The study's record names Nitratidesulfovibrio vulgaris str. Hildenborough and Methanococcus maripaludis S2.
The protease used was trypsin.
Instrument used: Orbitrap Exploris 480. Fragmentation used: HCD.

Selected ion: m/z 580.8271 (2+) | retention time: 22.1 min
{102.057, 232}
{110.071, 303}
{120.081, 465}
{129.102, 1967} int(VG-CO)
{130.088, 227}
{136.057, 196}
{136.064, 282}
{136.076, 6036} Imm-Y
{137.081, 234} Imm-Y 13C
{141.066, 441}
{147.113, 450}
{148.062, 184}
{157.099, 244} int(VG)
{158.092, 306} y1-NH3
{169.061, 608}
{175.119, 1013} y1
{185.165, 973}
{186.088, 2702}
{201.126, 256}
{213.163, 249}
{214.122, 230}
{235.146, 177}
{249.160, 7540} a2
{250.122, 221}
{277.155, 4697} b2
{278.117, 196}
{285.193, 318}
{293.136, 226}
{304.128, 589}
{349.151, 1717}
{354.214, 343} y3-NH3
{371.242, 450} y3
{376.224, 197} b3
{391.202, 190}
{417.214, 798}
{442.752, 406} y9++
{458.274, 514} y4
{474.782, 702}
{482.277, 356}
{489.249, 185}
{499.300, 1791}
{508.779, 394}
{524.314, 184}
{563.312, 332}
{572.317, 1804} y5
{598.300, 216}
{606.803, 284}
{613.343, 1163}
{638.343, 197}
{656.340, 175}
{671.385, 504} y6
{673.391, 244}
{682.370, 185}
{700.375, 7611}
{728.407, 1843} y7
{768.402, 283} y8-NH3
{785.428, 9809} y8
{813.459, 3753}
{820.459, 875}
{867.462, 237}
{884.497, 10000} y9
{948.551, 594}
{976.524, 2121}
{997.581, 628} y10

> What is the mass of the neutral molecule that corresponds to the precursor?
From (m/z − 1.00728) × 2 we get 1159.640 Da.

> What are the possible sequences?
YLVGGVNSPVR
Reliability: very strong

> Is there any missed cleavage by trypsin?
None present.